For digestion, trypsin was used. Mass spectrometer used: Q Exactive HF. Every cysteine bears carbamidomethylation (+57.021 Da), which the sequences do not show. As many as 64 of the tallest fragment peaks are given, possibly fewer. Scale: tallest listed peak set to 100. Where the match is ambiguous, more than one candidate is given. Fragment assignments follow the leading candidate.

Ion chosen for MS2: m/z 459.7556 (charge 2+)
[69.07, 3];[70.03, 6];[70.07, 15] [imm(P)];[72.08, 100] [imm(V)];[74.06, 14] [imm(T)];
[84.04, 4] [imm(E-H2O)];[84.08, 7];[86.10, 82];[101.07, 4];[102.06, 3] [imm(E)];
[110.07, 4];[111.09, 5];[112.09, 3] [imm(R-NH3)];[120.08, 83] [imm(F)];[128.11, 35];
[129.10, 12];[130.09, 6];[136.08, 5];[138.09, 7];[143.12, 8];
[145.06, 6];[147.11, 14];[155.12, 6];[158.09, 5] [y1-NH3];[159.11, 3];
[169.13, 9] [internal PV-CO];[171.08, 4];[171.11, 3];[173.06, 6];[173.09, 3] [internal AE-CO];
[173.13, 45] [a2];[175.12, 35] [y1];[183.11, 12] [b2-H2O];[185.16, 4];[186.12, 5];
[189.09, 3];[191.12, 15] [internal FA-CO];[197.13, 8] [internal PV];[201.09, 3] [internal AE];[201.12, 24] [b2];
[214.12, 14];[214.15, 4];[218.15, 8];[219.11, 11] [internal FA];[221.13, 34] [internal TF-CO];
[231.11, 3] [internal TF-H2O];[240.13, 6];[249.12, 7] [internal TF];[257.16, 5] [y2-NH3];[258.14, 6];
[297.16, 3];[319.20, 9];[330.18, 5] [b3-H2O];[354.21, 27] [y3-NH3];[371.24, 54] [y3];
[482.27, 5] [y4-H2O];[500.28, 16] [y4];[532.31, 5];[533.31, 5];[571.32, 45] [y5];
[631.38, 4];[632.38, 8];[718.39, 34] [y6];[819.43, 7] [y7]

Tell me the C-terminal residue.
Arginine, written R.

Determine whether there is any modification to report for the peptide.
No.

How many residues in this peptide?
8 residues in total.

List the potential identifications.
VTFAEPVR
Probability: 99%

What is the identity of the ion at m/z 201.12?
Peak m/z 201.12 -> b2: the first 2 residues (VT), charge 1+.